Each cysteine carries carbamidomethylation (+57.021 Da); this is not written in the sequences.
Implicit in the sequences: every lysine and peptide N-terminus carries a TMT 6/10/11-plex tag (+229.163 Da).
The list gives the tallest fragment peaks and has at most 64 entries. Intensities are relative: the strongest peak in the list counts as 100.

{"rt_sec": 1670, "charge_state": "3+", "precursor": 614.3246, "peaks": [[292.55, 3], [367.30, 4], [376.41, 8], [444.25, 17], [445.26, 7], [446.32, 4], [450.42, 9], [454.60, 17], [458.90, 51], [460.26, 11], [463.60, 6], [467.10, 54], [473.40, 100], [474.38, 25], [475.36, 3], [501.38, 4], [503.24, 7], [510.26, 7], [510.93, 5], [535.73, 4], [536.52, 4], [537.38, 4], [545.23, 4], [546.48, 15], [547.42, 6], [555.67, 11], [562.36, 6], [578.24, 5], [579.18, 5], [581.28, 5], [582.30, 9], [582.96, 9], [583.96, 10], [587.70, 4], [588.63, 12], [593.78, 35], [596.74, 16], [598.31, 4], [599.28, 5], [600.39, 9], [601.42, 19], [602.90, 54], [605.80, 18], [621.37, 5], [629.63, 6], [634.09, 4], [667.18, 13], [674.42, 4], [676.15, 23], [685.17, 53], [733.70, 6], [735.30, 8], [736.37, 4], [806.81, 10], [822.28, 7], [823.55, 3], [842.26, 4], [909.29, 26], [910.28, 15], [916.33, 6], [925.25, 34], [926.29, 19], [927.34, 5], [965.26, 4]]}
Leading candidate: VTSSMSSPSM[Oxidation]QPK
Match confidence: probable, 95%
Calculated monoisotopic mass: 1839.9476 Da; Share of listed intensity explained: 36%; Cleavages seen: 6 of 12; Protein: Liprin-alpha-1 (PPFIA1, Q13136); Protein positions: 1166-1178
Interpreted peaks:
y1: 376.41
y6²⁺: 467.10
y2: 473.40
y2 iso1: 474.38
y7²⁺: 510.26
y3: 601.42
b11²⁺: 685.17
b5: 735.30
b5 iso1: 736.37
b7: 909.29
b7 iso1: 910.28

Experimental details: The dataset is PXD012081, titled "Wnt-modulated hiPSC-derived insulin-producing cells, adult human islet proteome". The sample was prepared from Homo sapiens. Experimental condition: run type: fraction series; material: hiPSC-derived pancreatic endocrine cells and adult pancreatic islets (mixed in TMT pool); extract: basic pH reversed-phase peptide fraction. Protein cleavage by trypsin. Fragment spectra were generated by CID and measured on Orbitrap Fusion. Fragment masses are of low resolution, good to about 0.5 m/z.